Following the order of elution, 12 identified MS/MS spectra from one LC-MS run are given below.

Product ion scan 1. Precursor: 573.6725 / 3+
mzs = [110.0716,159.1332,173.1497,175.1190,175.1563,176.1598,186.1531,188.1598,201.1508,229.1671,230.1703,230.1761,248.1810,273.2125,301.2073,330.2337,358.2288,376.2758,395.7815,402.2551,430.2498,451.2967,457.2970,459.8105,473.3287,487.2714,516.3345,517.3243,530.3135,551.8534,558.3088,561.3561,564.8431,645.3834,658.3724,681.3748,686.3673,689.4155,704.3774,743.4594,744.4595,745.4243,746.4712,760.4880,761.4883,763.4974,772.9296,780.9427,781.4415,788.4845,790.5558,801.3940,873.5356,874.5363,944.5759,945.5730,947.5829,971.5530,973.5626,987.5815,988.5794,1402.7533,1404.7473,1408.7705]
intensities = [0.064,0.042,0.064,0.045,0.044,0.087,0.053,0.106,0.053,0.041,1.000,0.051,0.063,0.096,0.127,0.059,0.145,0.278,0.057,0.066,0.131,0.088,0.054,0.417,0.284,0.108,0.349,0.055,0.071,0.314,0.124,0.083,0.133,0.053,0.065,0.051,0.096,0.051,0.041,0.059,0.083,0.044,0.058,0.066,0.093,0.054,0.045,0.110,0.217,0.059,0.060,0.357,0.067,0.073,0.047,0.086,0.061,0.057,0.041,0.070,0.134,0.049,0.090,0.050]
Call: [+229.1629]-AEGAQN[+0.9840]QGK[+229.1629]K[+229.1629] (confident)
Precursor error: +1.5 ppm; Share of listed intensity explained: 45%
Assigned peaks: y(1) = 376.28, y(3) = 790.56, y(3)++ = 395.78, y(4)++ = 459.81, y(5)++ = 517.32, y(8)++ = 645.38, b(1) = 301.21, b(2) = 430.25, b(3) = 487.27, b(4) = 558.31, b(5) = 686.37, b(6) = 801.39, y(4)-NH3++ = 451.30, a(1) = 273.21, a(2) = 402.26, a(4) = 530.31, a(5) = 658.37, tag ion = 230.17

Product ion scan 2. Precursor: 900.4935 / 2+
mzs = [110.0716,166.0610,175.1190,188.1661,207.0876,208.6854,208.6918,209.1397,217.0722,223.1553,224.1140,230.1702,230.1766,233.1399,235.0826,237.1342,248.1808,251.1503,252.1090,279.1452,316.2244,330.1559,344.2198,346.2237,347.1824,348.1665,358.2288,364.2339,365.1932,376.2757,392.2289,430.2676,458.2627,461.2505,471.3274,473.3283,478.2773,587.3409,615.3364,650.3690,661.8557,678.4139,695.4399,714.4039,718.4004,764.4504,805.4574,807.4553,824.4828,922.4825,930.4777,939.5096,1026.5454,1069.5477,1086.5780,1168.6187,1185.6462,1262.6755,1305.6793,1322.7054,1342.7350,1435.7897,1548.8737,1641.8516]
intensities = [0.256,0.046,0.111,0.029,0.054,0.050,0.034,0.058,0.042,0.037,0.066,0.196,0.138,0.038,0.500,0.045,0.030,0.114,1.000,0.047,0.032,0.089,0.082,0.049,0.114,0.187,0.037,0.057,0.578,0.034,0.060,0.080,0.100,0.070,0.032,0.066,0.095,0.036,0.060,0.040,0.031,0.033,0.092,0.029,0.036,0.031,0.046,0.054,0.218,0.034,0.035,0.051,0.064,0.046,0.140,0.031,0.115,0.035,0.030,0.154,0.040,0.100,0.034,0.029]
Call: NHLLHVFDEYK[+229.1629]R (confident)
Precursor error: +2.4 ppm; Share of listed intensity explained: 77%
Assigned peaks: y(1) = 175.12, y(3) = 695.44, y(4) = 824.48, y(5) = 939.51, y(6) = 1086.58, y(7) = 1185.65, y(8) = 1322.71, y(8)++ = 661.86, y(9) = 1435.79, y(9)++ = 718.40, y(10) = 1548.87, b(2) = 252.11, b(3) = 365.19, b(4) = 478.28, b(5) = 615.34, b(6) = 714.40, y(3)-NH3 = 678.41, y(4)-NH3 = 807.46, y(5)-NH3 = 922.48, y(6)-NH3 = 1069.55, y(7)-NH3 = 1168.62, y(8)-NH3 = 1305.68, b(2)-NH3 = 235.08, b(3)-H2O = 347.18, b(3)-NH3 = 348.17, b(4)-NH3 = 461.25, a(2) = 224.11, a(5) = 587.34, int HV-CO = 209.14, int HL-CO = 223.16, int HV = 237.13, int HL = 251.15, int HLL = 364.23, int EYK[+229.1629] = 650.37, immonium H = 110.07, tag ion = 230.17

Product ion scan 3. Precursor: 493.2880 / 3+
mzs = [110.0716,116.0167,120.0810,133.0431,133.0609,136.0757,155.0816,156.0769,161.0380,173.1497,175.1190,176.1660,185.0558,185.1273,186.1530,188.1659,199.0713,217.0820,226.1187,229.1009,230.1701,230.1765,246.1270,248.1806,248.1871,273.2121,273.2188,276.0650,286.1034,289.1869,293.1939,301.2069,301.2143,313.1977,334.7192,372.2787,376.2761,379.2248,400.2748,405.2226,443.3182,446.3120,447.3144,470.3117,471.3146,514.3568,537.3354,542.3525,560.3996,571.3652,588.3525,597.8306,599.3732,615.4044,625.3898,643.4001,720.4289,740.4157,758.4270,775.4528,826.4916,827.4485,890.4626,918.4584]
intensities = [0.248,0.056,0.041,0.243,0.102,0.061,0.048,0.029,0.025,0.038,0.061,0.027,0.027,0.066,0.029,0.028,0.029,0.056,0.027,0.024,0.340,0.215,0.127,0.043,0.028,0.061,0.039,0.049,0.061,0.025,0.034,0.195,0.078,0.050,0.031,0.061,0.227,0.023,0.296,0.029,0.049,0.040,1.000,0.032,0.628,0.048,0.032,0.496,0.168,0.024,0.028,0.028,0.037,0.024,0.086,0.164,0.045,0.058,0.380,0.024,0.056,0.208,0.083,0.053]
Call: [+229.1629]-AVAATDC[+57.0215]IAK[+229.1629] (confident)
Precursor error: +3.1 ppm; Share of listed intensity explained: 69%
Assigned peaks: y(1) = 376.28, y(2) = 447.31, y(3) = 560.40, y(4) = 720.43, b(1) = 301.21, b(2) = 400.27, b(3) = 471.31, b(4) = 542.35, b(5) = 643.40, b(6) = 758.43, b(7) = 918.46, b(5)-H2O = 625.39, b(6)-H2O = 740.42, a(1) = 273.21, a(2) = 372.28, a(3) = 443.32, a(4) = 514.36, a(5) = 615.40, a(7) = 890.46, int IA = 185.13, int TD-H2O = 199.07, int TD = 217.08, int DC[+57.0215] = 276.07, immonium C(cam) = 133.04, tag ion = 230.17

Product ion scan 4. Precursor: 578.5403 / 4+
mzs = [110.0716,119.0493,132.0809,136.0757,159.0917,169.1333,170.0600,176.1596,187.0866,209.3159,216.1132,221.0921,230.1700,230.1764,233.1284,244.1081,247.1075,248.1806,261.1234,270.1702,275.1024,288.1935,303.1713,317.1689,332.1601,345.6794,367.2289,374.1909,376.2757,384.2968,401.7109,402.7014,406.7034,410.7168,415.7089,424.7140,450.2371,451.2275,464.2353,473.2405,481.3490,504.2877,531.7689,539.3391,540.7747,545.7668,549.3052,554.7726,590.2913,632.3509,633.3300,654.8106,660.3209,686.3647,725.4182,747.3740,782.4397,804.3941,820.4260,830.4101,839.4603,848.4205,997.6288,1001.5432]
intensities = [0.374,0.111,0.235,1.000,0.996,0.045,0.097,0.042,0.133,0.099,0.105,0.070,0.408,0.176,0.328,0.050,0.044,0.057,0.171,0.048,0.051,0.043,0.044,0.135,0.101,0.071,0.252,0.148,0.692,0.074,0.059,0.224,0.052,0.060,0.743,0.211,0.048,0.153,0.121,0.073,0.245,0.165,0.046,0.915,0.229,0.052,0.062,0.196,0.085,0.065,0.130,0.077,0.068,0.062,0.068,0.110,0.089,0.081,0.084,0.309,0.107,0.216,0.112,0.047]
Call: [+229.1629]-HHEGGTPYAEYGGWYK[+229.1629] at M+1 (confident)
Share of listed intensity explained: 75%
Assigned peaks: y(1) = 376.28, y(2) = 539.34, y(2)++ = 270.17, y(3) = 725.42, y(4) = 782.44, y(5) = 839.46, b(1) = 367.23, b(2) = 504.29, b(3) = 633.33, b(3)++ = 317.17, b(4)++ = 345.68, b(5) = 747.37, b(5)++ = 374.19, b(6) = 848.42, b(6)++ = 424.71, b(7)++ = 473.24, b(8)++ = 554.77, b(9)++ = 590.29, b(10)++ = 654.81, b(6)-H2O = 830.41, b(6)-H2O++ = 415.71, b(7)-H2O++ = 464.24, b(8)-H2O++ = 545.77, a(6) = 820.43, int GW-CO = 216.11, int YG = 221.09, int PY-CO = 233.13, int GW = 244.11, int PY = 261.12, int PYA = 332.16, immonium H = 110.07, immonium Y = 136.08, immonium W = 159.09, tag ion = 230.17

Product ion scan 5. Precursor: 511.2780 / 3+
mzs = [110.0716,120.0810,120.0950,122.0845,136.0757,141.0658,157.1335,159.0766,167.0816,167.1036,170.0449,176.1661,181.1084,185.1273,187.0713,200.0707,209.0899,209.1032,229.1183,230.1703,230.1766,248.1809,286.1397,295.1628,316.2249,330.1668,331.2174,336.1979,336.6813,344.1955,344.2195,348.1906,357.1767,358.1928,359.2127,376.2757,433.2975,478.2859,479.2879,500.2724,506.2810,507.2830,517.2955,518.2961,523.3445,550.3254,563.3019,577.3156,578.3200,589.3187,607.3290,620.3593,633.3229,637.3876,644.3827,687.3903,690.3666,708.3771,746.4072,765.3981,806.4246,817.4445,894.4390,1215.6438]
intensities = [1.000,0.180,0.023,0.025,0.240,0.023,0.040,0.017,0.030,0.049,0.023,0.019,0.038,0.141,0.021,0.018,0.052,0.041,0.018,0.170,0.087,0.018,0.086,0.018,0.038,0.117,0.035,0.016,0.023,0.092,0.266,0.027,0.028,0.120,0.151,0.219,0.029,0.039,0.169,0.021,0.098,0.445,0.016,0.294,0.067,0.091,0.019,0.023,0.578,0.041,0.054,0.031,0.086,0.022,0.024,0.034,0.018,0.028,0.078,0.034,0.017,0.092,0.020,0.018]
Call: [+229.1629]-EFTTGENFK[+229.1629] at M+1 (confident)
Share of listed intensity explained: 28%
Assigned peaks: y(1) = 376.28, y(2) = 523.34, y(3) = 637.39, b(1) = 359.21, b(2) = 506.28, b(3) = 607.33, b(4) = 708.38, b(5) = 765.40, b(6) = 894.44, y(3)-NH3 = 620.36, y(5)-NH3 = 806.42, b(3)-H2O = 589.32, b(4)-H2O = 690.37, a(1) = 331.22, a(2) = 478.29, immonium F = 120.08, tag ion = 230.17, b(2) 13C = 507.28

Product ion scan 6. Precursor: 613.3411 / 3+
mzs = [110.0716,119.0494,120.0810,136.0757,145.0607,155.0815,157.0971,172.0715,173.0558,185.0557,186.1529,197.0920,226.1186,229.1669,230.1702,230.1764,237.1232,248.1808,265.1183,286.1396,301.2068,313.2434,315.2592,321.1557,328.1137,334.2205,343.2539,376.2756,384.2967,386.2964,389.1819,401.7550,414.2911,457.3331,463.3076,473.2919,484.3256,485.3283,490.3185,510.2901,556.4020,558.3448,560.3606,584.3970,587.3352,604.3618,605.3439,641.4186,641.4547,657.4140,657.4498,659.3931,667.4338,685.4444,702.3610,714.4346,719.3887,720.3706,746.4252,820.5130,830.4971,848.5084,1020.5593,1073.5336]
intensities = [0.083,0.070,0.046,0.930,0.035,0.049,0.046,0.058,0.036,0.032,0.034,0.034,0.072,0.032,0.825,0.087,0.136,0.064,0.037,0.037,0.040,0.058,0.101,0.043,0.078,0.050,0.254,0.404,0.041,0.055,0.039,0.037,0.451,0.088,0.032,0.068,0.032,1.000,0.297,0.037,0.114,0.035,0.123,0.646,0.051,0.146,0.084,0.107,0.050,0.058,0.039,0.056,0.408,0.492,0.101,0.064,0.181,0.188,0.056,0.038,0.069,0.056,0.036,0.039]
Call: [+229.1629]-LAAVTYN[+0.9840]GVDNNK[+229.1629] (confident)
Precursor error: +1.5 ppm; Share of listed intensity explained: 78%
Assigned peaks: y(1) = 376.28, y(2) = 490.32, y(3) = 604.36, y(4) = 719.39, b(1) = 343.25, b(2) = 414.29, b(3) = 485.33, b(4) = 584.40, b(5) = 685.44, b(6) = 848.51, b(8) = 1020.56, y(2)-NH3 = 473.29, y(3)-NH3 = 587.34, y(4)-NH3 = 702.36, b(5)-H2O = 667.43, b(6)-H2O = 830.50, a(1) = 315.26, a(2) = 386.30, a(3) = 457.33, a(4) = 556.40, a(5) = 657.45, a(6) = 820.51, int N[+0.9840]G-CO = 145.06, int GV = 157.10, int N[+0.9840]G = 173.06, int TY-CO = 237.12, int TY = 265.12, immonium Y = 136.08, tag ion = 230.17

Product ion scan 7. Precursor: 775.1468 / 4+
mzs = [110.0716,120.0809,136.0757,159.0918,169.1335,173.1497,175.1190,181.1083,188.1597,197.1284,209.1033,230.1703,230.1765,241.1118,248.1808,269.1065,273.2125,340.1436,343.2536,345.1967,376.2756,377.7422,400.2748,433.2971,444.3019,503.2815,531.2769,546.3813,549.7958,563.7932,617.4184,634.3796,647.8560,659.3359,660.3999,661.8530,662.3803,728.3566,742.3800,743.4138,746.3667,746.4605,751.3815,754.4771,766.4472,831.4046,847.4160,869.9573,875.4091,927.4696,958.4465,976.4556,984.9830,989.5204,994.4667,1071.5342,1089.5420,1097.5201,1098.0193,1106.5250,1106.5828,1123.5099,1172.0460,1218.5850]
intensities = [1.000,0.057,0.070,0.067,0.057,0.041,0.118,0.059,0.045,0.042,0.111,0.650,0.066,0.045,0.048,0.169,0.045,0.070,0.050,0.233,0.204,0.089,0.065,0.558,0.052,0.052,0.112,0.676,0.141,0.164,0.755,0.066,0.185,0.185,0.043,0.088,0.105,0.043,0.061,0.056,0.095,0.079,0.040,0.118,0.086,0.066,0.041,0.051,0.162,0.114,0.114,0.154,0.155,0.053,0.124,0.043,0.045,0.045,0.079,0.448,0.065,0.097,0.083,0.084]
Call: [+229.1629]-DWQSETIEYK[+229.1629]DDQDMHALGK[+229.1629] at M+1 (confident)
Share of listed intensity explained: 76%
Assigned peaks: y(1) = 376.28, y(2) = 433.30, y(3) = 546.38, y(4) = 617.42, y(5) = 754.48, y(5)++ = 377.74, b(1) = 345.20, b(2) = 531.28, b(3) = 659.34, b(4) = 746.37, b(5) = 875.41, b(6) = 976.46, b(7) = 1089.54, b(8) = 1218.59, b(10)++ = 869.96, b(11)++ = 927.47, b(12)++ = 984.98, b(14)++ = 1106.53, b(15)++ = 1172.05, b(4)-H2O = 728.36, b(6)-H2O = 958.45, b(7)-H2O = 1071.53, b(14)-H2O++ = 1097.52, b(14)-NH3++ = 1098.02, a(2) = 503.28, a(5) = 847.42, int HA-CO = 181.11, int HA = 209.10, int MH-CO = 241.11, int MH = 269.11, int MHA = 340.14, int YK[+229.1629]DD = 751.38, immonium H = 110.07, immonium Y = 136.08, immonium W = 159.09, tag ion = 230.17

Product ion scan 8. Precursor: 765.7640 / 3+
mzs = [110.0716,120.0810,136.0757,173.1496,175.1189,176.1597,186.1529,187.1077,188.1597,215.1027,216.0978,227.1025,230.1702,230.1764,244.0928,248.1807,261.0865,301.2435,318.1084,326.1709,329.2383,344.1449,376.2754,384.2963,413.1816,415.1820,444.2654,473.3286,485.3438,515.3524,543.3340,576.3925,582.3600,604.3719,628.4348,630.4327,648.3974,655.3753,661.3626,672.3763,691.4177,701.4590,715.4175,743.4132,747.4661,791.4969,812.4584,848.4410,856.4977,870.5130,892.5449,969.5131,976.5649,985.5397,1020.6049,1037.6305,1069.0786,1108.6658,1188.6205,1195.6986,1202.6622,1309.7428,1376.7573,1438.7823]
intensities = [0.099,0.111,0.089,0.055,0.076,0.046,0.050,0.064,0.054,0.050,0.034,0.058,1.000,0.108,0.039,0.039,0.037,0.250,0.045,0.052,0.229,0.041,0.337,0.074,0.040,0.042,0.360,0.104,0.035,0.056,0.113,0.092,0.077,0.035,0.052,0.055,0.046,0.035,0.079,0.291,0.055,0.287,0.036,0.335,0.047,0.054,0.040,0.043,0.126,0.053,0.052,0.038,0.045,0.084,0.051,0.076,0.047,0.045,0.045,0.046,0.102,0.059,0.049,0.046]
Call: [+229.1629]-VDVEALENSAGATYIRK[+229.1629] at M+1 (confident)
Share of listed intensity explained: 64%
Assigned peaks: y(1) = 376.28, y(7) = 1037.63, y(8) = 1108.67, y(9) = 1195.70, y(10) = 1309.74, y(10)++ = 655.38, y(11) = 1438.78, b(1) = 329.24, b(2) = 444.27, b(3) = 543.33, b(4) = 672.38, b(5) = 743.41, b(6) = 856.50, b(7) = 985.54, y(2)-NH3 = 515.35, y(3)-NH3 = 628.43, y(4)-NH3 = 791.50, y(5)-NH3 = 892.54, y(7)-NH3 = 1020.60, a(1) = 301.24, a(5) = 715.42, int DV-CO = 187.11, int DV = 215.10, int SAG = 216.10, int EN = 244.09, int DVE = 344.14, int DVEA = 415.18, immonium Y = 136.08, tag ion = 230.17

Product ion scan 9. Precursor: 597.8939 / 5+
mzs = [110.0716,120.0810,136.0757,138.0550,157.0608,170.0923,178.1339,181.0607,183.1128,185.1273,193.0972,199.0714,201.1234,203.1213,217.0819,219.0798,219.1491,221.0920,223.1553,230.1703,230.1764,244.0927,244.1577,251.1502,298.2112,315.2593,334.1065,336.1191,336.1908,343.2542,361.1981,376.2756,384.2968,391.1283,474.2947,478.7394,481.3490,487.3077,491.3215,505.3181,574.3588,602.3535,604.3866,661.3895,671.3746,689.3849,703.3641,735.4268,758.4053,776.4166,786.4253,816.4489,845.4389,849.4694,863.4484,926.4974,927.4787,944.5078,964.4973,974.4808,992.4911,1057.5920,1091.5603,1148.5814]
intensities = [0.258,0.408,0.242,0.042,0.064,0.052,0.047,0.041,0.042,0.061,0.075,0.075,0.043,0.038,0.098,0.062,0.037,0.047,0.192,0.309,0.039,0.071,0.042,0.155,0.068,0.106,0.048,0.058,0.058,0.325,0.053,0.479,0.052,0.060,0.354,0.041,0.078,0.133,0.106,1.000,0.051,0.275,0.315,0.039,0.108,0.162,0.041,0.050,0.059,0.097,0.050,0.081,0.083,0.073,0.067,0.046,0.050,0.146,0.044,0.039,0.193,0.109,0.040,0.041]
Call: [+229.1629]-IMQSSSEVGYDAM[+15.9949]AGDFVNMVEK[+229.1629] at M+3 (confident)
Share of listed intensity explained: 73%
Assigned peaks: y(1) = 376.28, y(2) = 505.32, y(3) = 604.39, y(4) = 735.43, y(5) = 849.47, b(1) = 343.25, b(2) = 474.29, b(3) = 602.35, b(4) = 689.38, b(5) = 776.42, b(6) = 863.45, b(7) = 992.49, b(8) = 1091.56, b(9) = 1148.58, y(2)-H2O = 487.31, y(2)-H2O++ = 244.16, b(4)-H2O = 671.37, b(5)-H2O = 758.41, b(6)-H2O = 845.44, b(7)-H2O = 974.48, a(1) = 315.26, a(3) = 574.36, a(4) = 661.39, a(7) = 964.50, int GY-CO = 193.10, int SE-H2O = 199.07, int SE = 217.08, int AM[+15.9949] = 219.08, int GY = 221.09, int AGD = 244.09, int DAM[+15.9949] = 334.11, int GYD = 336.12, int M[+15.9949]AGD = 391.13, immonium F = 120.08, immonium Y = 136.08, tag ion = 230.17

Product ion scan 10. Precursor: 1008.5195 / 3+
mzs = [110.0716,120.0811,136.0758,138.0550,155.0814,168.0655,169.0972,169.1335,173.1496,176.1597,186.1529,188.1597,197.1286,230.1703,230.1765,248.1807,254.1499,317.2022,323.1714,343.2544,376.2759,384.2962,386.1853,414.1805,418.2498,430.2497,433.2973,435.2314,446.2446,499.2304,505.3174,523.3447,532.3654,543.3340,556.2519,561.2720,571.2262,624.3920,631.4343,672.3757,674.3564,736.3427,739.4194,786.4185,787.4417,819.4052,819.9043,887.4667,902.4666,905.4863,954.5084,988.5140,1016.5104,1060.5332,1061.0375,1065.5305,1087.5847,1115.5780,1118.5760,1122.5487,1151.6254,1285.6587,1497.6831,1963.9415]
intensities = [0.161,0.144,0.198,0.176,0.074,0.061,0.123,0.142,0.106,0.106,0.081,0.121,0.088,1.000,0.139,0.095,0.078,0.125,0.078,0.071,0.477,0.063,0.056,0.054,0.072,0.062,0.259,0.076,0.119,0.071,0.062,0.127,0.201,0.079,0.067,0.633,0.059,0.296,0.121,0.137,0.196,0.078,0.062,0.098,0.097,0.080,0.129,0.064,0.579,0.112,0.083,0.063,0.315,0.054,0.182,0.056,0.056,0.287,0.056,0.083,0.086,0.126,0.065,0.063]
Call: [+229.1629]-SEDLLDYGPFRDVPAYSQDTFK[+229.1629] at M+2 (confident)
Share of listed intensity explained: 57%
Assigned peaks: y(1) = 376.28, y(2) = 523.34, y(3) = 624.39, y(4) = 739.42, y(6) = 954.51, y(9) = 1285.66, y(16)++ = 1060.53, b(1) = 317.20, b(2) = 446.24, b(3) = 561.27, b(4) = 674.36, b(5) = 787.44, b(6) = 902.47, b(7) = 1065.53, b(8) = 1122.55, b(12)++ = 819.41, a(2) = 418.25, int GP = 155.08, int PA = 169.10, int VP-CO = 169.13, int VP = 197.13, immonium F = 120.08, immonium Y = 136.08, tag ion = 230.17, b(12)++ 13C = 819.90, y(16)++ 13C = 1061.04

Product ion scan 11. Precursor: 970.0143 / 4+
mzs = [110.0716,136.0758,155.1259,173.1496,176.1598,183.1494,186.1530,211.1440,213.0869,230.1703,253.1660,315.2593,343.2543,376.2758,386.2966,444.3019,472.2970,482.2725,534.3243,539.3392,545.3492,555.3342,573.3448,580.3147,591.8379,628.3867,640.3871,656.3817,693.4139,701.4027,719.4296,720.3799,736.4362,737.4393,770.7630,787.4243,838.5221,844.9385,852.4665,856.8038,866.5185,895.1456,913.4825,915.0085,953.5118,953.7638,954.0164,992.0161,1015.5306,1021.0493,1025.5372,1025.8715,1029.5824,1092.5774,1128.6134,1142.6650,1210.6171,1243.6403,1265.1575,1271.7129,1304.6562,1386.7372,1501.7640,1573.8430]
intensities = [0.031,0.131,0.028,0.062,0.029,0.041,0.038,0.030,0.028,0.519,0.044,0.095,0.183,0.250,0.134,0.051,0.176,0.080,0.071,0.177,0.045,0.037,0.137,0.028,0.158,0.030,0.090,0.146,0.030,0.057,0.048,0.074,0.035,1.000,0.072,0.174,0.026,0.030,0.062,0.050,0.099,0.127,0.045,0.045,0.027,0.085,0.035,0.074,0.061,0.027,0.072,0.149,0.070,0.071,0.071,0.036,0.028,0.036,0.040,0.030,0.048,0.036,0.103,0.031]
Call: [+229.1629]-LETM[+15.9949]PLYLEDDIRPDIK[+229.1629]DDIYDPTYK[+229.1629] at M+2 (confident)
Share of listed intensity explained: 73%
Assigned peaks: y(1) = 376.28, y(2) = 539.34, y(3) = 640.39, y(4) = 737.44, y(5) = 852.47, y(6) = 1015.53, y(7) = 1128.61, y(8) = 1243.64, y(11)++ = 915.01, y(13)++ = 1021.05, y(15)+++ = 770.76, b(1) = 343.25, b(2) = 472.30, b(3) = 573.34, b(4) = 720.38, y(4)-H2O = 719.43, b(3)-H2O = 555.33, b(4)-CH4SO = 656.38, b(6)-CH4SO = 866.52, b(7)-CH4SO = 1029.58, b(8)-CH4SO = 1142.67, b(9)-CH4SO = 1271.71, b(10)-CH4SO = 1386.74, b(11)-CH4SO = 1501.76, a(1) = 315.26, a(2) = 444.30, a(3) = 545.35, parent-CH4SO++++ = 953.51, int PL-CO = 183.15, int PL = 211.14, int PD = 213.09, int DIRP = 482.27, int DIK[+229.1629]D = 701.40, int PDIK[+229.1629]DD = 913.48, immonium Y = 136.08, tag ion = 230.17, parent-CH4SO++++ 13C = 953.76, parent-CH4SO++++ 13C2 = 954.02

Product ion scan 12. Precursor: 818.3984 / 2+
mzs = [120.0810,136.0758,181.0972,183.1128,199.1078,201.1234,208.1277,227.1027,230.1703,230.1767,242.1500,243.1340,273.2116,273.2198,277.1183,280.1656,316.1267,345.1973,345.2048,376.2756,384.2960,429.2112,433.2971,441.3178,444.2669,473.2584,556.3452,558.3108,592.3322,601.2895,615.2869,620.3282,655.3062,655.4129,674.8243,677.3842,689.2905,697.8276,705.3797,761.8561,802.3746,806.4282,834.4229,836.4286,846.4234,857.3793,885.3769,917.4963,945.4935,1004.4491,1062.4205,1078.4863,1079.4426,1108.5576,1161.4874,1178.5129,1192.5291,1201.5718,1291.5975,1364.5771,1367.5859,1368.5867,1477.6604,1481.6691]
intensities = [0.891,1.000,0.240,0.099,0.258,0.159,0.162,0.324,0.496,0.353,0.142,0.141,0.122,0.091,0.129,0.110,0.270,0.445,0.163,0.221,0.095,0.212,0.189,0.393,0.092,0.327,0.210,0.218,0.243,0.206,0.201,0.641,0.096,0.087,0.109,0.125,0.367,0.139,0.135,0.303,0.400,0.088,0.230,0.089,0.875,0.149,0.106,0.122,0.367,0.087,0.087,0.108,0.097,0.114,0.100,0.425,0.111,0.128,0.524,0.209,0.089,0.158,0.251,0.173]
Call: [+229.1629]-DVNFEFPEFQL and a sodium ion in place of a proton (+21.982 Da), position not fixed by the fragments (fairly confident)
Assigned peaks: y(5) = 655.31, y(6) = 802.37, y(8) = 1078.49, y(9) = 1192.53, y(10) = 1291.60, b(1) = 345.20, b(2) = 444.27, b(3) = 558.31, b(4) = 705.38, b(5) = 834.42, y(2)-H2O = 242.15, y(2)-NH3 = 243.13, a(4) = 677.38, a(5) = 806.43, immonium F = 120.08, tag ion = 230.17

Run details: Organism of origin: Homo sapiens. Conditions of this sample: run type: fraction series; material: cells; fraction: 4. Proteins were cut into peptides with trypsin. Mass spectrometer: Q Exactive HF. Fragmentation method: HCD.